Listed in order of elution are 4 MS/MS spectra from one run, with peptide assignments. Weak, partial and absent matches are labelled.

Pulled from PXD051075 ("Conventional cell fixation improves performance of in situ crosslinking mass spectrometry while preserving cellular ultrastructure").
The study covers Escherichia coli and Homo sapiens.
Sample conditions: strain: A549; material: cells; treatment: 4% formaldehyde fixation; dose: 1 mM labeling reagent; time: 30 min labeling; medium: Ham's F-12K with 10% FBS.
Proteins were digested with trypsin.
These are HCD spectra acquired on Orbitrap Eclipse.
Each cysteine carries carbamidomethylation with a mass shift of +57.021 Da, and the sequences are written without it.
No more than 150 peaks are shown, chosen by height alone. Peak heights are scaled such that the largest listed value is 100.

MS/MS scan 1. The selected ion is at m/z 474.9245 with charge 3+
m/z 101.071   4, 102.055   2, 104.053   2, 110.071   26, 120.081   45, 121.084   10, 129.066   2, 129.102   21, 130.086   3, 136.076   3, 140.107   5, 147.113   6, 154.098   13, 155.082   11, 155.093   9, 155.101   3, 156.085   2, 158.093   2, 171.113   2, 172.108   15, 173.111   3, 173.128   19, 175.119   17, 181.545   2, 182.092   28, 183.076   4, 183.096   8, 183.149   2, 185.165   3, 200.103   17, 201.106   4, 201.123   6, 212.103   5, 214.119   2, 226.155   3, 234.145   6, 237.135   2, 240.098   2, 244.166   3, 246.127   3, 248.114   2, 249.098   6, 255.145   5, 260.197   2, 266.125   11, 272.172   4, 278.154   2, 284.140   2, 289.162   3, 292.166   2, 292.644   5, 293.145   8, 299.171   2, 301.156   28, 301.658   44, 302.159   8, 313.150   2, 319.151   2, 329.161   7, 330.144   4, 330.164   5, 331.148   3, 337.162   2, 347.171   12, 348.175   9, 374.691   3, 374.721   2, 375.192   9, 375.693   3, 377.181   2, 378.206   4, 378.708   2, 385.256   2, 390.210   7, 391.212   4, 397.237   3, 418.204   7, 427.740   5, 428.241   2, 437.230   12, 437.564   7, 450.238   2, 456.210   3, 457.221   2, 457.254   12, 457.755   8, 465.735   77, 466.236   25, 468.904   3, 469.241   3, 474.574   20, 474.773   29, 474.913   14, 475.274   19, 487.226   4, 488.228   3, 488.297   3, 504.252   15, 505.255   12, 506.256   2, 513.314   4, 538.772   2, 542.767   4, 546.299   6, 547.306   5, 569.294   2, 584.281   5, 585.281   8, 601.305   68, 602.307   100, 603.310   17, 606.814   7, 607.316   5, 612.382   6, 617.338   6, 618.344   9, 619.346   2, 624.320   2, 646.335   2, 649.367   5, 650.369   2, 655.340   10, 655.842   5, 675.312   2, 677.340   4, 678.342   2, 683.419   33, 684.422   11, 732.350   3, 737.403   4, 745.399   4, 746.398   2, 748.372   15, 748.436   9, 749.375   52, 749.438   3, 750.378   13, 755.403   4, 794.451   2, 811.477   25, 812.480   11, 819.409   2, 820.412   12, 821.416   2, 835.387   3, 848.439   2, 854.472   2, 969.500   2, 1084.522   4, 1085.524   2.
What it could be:
1. LPKDDVHAK[Propionyl]ESK (doubtful, 35%)
Precursor neutral mass: 1421.752 Da
Fragment matches:
110.071  immonium H
129.102  y1-H2O
437.230  y11^3
655.340  y11^2
618.344  y5
606.814  y10^2
437.564  y11^3+i
234.145  y2
147.113  y1
607.316  y10^2+i
655.842  y11^2+i
427.740  y7^2
755.403  y6
542.767  y9^2
1084.522  y9
378.206  y6^2
130.086  y1-NH3
1085.524  y9+i
428.241  y7^2+i
378.708  y6^2+i
102.055  immonium E
183.149  a2
619.346  y5+i
854.472  y7
646.335  y11-H2O^2
569.294  b5
969.500  y8

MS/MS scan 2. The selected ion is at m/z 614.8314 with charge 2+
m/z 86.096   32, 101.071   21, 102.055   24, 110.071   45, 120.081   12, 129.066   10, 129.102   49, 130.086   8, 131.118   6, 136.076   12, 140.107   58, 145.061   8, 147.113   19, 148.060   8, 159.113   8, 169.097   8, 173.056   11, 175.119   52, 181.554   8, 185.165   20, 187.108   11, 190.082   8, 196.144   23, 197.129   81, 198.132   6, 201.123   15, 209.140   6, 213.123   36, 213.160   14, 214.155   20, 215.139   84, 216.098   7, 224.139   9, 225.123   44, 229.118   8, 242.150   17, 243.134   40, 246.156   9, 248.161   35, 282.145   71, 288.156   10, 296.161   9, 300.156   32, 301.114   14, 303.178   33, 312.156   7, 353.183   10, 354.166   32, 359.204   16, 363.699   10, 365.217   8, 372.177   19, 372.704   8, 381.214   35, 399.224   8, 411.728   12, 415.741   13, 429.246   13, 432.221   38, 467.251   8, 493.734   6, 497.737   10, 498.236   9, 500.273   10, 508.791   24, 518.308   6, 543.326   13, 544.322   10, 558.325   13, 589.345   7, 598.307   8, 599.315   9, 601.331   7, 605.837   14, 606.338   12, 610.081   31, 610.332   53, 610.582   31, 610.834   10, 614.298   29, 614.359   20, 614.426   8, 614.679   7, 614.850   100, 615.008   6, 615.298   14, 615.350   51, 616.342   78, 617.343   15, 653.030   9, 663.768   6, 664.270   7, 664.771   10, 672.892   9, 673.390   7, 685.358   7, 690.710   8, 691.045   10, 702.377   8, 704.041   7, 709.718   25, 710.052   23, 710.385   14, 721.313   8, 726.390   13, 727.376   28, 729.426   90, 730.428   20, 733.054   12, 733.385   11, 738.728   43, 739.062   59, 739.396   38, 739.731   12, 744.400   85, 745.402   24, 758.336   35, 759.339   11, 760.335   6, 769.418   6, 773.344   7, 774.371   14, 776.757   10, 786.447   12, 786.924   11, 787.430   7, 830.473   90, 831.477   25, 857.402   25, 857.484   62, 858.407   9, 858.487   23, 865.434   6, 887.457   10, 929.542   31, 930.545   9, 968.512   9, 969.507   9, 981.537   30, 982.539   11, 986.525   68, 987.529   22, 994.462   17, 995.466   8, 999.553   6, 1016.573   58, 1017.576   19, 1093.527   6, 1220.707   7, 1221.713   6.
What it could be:
1. ELELQK[Propionyl]EQR (fairly confident, 90%)
Calculated monoisotopic mass: 1227.6459 Da; Mass error: +1.9 ppm; Source protein: Spectrin alpha chain, non-erythrocytic 1 (SPTAN1, Q13813); Precursor neutral mass: 1227.648 Da
Fragment matches:
744.400  y5
215.139  a2
986.525  y7
857.484  y6
175.119  y1
225.123  b2-H2O
243.134  b2
432.221  y3
303.178  y2
354.166  b3-H2O
86.096  immonium L/I
727.376  y5-NH3
102.055  a1
745.402  y5+i
858.487  y6+i
987.529  y7+i
101.071  immonium Q
372.177  b3
726.390  y5-H2O
429.246  y6^2
363.699  y5-H2O^2
599.315  y4-NH3
969.507  y7-NH3
968.512  y7-H2O
399.224  b6^2
372.704  y5^2
467.251  b4-H2O

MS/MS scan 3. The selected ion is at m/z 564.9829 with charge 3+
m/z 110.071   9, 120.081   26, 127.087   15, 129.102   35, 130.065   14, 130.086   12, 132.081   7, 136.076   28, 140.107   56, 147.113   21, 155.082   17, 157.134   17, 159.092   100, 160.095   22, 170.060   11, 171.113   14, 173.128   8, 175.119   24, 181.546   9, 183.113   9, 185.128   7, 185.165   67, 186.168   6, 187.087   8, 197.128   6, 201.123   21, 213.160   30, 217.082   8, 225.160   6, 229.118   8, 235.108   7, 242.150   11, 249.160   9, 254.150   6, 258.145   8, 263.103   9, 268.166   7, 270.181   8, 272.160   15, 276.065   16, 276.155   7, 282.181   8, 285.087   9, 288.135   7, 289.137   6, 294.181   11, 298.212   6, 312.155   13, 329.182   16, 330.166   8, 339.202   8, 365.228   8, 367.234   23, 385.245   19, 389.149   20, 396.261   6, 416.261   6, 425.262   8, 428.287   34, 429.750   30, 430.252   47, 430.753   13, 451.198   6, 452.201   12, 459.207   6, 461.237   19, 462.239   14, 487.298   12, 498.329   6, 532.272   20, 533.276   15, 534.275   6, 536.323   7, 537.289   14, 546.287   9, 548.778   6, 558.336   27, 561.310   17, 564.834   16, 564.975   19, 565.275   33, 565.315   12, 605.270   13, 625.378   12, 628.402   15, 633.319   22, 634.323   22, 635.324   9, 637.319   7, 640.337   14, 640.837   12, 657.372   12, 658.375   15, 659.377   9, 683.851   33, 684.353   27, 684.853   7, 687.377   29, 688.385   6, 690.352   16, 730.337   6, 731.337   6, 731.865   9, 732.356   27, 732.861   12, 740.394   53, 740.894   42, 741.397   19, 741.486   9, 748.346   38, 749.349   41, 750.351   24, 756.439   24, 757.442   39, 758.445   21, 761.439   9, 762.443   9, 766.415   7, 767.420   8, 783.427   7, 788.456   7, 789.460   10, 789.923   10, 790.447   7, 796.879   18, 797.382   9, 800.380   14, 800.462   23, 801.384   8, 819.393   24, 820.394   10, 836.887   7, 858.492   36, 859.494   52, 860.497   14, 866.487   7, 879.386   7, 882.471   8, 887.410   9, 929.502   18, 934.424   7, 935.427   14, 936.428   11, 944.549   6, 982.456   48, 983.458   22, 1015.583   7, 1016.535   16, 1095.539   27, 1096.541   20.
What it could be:
1. LVLSK[Propionyl]LYEEGSNKR at M+1 (fairly confident, 90%)
Calculated monoisotopic mass: 1690.9254 Da; Source protein: Proteasome subunit alpha type-3 (PSMA3, P25788); Precursor neutral mass: 1691.927 Da (M+1 peak)
Fragment matches:
185.165  a2
740.394  y12^2
982.456  y8
740.894  y12^2+i
683.851  y11^2
213.160  b2
136.076  immonium Y
684.353  y11^2+i
1095.539  y9
819.393  y7
175.119  y1
367.234  int(LSK[Propionyl]-H2O)
983.458  y8+i
1096.541  y9+i
385.245  int(LSK[Propionyl])
741.397  y12^2+2i
561.310  y5
690.352  y6
640.337  y10^2
640.837  y10^2+i
820.394  y7+i
789.923  y13^2
684.853  y11^2+2i
498.329  int(LSK[Propionyl]L)
186.168  a2+i

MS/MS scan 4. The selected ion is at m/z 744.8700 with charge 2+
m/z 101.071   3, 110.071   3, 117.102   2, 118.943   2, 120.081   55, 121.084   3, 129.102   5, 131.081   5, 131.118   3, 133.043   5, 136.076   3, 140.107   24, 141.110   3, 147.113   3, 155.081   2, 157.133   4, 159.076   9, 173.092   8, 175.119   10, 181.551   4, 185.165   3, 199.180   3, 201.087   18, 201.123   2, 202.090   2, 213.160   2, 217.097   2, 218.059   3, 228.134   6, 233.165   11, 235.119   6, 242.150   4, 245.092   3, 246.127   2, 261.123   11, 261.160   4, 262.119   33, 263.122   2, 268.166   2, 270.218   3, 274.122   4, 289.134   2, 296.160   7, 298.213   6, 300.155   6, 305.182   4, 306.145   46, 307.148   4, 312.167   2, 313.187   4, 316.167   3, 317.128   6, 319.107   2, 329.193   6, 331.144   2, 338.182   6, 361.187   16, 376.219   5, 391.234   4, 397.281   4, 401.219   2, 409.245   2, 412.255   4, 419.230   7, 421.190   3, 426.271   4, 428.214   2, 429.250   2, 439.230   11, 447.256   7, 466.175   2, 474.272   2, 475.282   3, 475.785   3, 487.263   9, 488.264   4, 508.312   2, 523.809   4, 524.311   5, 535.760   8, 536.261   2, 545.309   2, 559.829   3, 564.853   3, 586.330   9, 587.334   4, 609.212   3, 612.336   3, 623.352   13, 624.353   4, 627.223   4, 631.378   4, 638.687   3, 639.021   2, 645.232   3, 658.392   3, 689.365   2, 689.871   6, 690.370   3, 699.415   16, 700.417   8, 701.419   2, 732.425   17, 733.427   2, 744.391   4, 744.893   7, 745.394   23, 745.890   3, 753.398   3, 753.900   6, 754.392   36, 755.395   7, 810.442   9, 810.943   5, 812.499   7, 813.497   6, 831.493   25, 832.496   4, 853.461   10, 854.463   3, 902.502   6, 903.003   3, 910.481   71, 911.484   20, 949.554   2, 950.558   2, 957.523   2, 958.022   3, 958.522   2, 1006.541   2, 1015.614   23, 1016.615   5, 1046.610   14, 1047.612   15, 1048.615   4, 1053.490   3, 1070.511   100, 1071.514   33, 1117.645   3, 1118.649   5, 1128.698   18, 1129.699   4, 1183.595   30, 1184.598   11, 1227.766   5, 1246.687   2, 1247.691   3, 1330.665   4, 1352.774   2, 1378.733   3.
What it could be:
1. SAFLCGVMK[Propionyl]TYR (fairly confident, 90%)
Calculated monoisotopic mass: 1487.7265 Da; Mass error: -0.7 ppm; Precursor neutral mass: 1487.725 Da
Fragment matches:
1070.511  y8
910.481  y7
120.081  immonium F
306.145  b3
754.392  y5
1071.514  y8+i
1183.595  y9
911.484  y7+i
623.352  y4
1184.598  y9+i
233.165  int(FL-CO)
439.230  y3
853.461  y6
175.119  y1
159.076  b2
535.760  y8^2
419.230  b4
755.395  y5+i
338.182  y2
317.128  int(CGV)
131.081  a2
133.043  immonium C(cam)
261.160  int(FL)
624.353  y4+i
274.122  int(LC)
307.148  b3+i
1330.665  y10
391.234  a4
136.076  immonium Y
316.167  int(MK[Propionyl])
854.463  y6+i
1053.490  y8-NH3
218.059  int(CG)
421.190  int(FLC)
121.084  immonium F+i
331.144  int(LCG)
536.261  y8^2+i
401.219  b4-H2O
246.127  int(LC-CO)